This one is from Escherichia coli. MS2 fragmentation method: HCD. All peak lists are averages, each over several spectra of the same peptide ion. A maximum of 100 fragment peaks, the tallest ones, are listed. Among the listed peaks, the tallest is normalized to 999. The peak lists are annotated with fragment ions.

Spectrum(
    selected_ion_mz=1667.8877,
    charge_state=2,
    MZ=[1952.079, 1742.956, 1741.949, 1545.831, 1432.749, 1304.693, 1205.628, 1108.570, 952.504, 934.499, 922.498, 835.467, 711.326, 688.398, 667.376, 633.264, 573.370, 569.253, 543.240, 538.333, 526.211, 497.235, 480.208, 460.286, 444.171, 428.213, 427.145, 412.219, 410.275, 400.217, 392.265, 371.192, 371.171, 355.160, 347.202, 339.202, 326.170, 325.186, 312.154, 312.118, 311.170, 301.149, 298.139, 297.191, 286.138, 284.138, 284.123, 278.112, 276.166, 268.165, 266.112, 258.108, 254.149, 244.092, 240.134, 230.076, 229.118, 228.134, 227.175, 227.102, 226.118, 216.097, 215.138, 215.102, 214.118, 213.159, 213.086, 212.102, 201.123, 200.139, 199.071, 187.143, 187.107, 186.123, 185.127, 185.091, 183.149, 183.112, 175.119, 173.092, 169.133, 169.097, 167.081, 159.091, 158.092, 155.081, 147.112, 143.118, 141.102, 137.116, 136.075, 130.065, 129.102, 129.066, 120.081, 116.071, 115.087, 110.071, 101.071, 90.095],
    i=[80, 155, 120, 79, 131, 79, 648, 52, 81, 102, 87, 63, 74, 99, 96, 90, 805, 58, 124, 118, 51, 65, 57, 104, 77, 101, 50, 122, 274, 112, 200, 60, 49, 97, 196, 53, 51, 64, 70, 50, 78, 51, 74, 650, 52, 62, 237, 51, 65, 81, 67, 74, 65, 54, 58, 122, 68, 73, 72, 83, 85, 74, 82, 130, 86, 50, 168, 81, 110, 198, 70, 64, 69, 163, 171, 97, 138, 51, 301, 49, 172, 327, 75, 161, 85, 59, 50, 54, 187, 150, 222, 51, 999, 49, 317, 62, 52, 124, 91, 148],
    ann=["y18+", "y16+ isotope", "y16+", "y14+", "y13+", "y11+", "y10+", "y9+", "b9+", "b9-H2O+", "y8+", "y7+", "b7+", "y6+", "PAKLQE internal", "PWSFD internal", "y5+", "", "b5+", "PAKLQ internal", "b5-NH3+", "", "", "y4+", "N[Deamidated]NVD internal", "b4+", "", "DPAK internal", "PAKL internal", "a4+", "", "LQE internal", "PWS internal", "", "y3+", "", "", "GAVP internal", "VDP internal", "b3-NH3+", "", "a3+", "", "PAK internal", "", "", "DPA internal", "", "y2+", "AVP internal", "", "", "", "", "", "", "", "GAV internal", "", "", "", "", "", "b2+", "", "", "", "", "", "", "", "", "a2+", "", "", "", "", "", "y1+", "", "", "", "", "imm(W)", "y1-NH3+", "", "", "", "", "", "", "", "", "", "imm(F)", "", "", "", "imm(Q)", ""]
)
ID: VN[Deamidated]NVDPAKLQESSPLPVLGAVPWSFDLIATR
How sure: 65%
Not ruled out: VNN[Deamidated]VDPAKLQESSPLPVLGAVPWSFDLIATR [35%]
The fragments leave the site open.
Source protein: Phosphate acetyltransferase (pta, P0A9M8)
Location: 201-231